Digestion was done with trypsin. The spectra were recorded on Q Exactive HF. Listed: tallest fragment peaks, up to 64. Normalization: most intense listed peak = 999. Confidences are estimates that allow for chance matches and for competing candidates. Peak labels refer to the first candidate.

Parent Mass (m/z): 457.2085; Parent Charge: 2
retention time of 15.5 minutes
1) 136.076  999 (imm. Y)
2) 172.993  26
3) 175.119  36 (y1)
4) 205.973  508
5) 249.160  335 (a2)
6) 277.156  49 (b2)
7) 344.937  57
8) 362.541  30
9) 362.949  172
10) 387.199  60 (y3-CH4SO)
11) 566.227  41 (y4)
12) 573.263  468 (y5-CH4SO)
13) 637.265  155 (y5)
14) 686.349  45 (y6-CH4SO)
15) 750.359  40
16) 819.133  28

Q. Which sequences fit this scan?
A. YLADM[Oxidation]ER
Certainty: near certain, 99%

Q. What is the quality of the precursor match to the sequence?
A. The calculated m/z comes out at 457.2078, for an error of +1.5 ppm.